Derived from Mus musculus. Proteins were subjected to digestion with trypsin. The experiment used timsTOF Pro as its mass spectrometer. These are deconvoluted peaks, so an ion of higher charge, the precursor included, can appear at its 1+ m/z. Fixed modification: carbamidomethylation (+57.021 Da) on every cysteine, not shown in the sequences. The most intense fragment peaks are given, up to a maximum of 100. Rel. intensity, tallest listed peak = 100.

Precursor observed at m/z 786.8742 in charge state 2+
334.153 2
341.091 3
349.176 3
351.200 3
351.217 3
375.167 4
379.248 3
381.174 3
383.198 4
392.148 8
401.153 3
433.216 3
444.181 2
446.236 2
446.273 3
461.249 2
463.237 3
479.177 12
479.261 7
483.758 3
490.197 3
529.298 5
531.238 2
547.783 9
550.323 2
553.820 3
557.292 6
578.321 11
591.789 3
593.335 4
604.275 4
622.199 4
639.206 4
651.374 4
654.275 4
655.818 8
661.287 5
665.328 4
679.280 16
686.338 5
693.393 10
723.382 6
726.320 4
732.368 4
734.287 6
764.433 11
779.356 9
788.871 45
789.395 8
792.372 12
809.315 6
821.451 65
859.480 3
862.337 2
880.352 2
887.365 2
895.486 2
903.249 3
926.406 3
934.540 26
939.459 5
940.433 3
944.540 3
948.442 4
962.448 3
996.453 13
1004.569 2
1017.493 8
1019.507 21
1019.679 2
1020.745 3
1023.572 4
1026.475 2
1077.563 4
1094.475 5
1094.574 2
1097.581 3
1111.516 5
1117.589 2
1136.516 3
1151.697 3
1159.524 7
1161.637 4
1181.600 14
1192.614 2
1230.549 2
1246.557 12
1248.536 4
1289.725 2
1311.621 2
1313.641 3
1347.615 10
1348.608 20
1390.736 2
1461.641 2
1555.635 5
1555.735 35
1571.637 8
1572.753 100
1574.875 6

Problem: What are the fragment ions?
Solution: y3 351.200, y4 479.261, y5 693.393, y6 764.433, y7 821.451, y8 934.540, y9 1094.574, y9(2+) 547.783, y10 1181.600, y11(2+) 655.818, b3 392.148, b4 479.177, b5 639.206, b7 809.315, b8 880.352, b9 1094.475, y4-H2O 461.249, b6-H2O 734.287, b8-H2O 862.337, int(ESCL) 490.197

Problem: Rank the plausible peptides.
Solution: DFESCLGAK[+86.0368]QGFK - 0.90

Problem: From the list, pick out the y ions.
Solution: y3, y4, y5, y6, y7, y8, y9, y10 and y11.

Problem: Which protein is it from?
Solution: Cytoplasmic aconitate hydratase (Aco1, P28271), residues 388 to 400.